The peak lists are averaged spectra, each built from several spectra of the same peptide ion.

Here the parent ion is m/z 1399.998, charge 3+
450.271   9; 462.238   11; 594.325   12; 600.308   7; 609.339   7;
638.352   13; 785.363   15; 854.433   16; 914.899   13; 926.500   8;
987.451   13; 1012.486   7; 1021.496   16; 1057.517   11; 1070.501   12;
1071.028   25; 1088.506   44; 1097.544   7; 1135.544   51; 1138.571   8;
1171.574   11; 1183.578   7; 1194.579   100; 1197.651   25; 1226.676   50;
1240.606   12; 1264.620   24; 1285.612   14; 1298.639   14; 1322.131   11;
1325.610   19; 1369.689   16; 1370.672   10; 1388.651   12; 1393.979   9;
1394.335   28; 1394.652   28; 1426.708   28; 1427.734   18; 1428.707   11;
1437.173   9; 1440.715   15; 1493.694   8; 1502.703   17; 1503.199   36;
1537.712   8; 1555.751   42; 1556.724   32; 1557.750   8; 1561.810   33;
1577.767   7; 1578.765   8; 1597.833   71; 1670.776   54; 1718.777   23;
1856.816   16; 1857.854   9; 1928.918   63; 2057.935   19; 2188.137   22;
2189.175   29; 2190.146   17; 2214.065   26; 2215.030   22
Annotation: 450.27 = y4; 638.35 = y6 +ST; 854.43 = y8 +SE; 1097.54 = y10 +GW; 1194.58 = y11 +P; 1325.61 = y12 +M; 1426.71 = y13 +T; 1718.78 = y15 +YE; 1928.92 = y17 +PI; 2057.94 = y18 +E; 2214.07 = y20 +GV; 1171.57 = y21 2+ +K; 1264.62 = y22 2+ +W; 1285.61 = y35 3+; 785.36 = b7; 987.45 = b9 +TT; 1088.51 = b10 +T; 1298.64 = b12 +PL; 1369.69 = b13 +A; 1440.72 = b14 +A; 1555.75 = b15 +D; 1670.78 = b16 +D; 1856.82 = b17 +W; 1021.50 = b19 2+ +KG; 1071.03 = b20 2+ +V; 1135.54 = b21 2+ +E; 1240.61 = b23 2+ +PI; 1322.13 = b24 2+ +Y; 1437.17 = b26 2+ +ET; 1502.70 = b27 2+ +M; 1370.67 = y24-H2O 2+; 1070.50 = b10-H2O; 1537.71 = b15-H2O; 1012.49 = b19-H2O 2+; 1428.71 = b26-NH3 2+; 1493.69 = b27-H2O 2+; 1393.98 = precursor-H2O 3+; 1394.34 = precursor-NH3 3+; 1394.65 = precursor-NH3 3+ M+1; 1427.73 = y13 M+1; 1503.20 = b27 2+ M+1
Assignment: MPDGREVTTTPLAADDWKGVEPIYETMPGWSESTFGVK
Match confidence: 99%
Calculated mass: 4196.9711 Da; Matched intensity: 68%; Protein's organism: Escherichia coli

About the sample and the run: Sample source (organism): Escherichia coli. Ions fragmented via HCD.